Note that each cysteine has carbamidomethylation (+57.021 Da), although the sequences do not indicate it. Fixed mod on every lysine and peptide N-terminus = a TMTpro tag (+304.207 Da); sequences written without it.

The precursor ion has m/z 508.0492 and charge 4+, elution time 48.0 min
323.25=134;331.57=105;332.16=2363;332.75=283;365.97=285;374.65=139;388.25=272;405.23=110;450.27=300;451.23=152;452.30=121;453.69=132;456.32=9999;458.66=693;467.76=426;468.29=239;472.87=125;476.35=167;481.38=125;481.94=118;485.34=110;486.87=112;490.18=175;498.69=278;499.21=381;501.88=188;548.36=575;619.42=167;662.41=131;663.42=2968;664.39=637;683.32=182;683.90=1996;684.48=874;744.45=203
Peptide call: ENAESVKPDK
Confidence: confident
Molecular formula: C70[13C]21H152N16[15N]6O28
Explained intensity: 33%
Bonds covered: 2 of 9
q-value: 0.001
Cleavage: one end was not made by the enzyme
Residues whose order the peaks leave open: E1-V6, P8-K10
Interpreted peaks: 663.42 -> y3, 332.16 -> y3^2+, 467.76 -> b6^2+, 683.90 -> b7^2+, 664.39 -> y3 13C

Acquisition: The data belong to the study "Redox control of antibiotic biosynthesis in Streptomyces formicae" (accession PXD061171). Biological source: Streptomyces formicae. Protease used: trypsin. Acquisition: CID on Orbitrap Eclipse. Fragments were measured at unit resolution, so match them within 0.5 m/z.